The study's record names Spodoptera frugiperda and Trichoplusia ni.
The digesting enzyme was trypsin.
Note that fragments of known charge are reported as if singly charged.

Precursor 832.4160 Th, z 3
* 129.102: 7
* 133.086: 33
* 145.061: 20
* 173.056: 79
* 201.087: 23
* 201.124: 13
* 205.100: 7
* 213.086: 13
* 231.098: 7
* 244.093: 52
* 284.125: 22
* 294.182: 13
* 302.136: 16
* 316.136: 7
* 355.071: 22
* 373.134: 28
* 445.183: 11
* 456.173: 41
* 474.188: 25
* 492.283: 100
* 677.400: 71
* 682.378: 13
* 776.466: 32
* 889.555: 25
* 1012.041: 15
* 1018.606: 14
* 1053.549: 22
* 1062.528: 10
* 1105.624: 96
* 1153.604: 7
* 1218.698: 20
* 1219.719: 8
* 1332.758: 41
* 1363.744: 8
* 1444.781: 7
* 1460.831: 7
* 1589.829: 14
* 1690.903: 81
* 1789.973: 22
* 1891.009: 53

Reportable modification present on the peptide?
Yes; carbamylation on the N-terminus.

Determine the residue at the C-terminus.
K = lysine.

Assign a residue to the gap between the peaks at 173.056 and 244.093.
Spacing 71.037 -> alanine (A), residue mass 71.037.

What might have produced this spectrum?
(carb)-EAETMTVTEQNLSELVGKPTFK, fairly confident, 90%

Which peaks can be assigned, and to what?
129.102: y1-H2O+, 145.061: a1+, 173.056: b1+, 201.087: int AE, 201.124: int TV, 213.086: int ET-H2O, 231.098: int ET, 244.093: b2+, 284.125: int AET-H2O, 294.182: y2+, 302.136: int AET, 373.134: b3+, 456.173: b4-H2O+, 474.188: b4+, 492.283: y4+, 677.400: y6+, 776.466: y7+, 889.555: y8+, 1018.606: y9+, 1053.549: y19-NH3++, 1105.624: y10+, 1218.698: y11+, 1332.758: y12+, 1460.831: y13+, 1690.903: y15+, 1789.973: y16+, 1891.009: y17+

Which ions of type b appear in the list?
b1, b2, b3 and b4.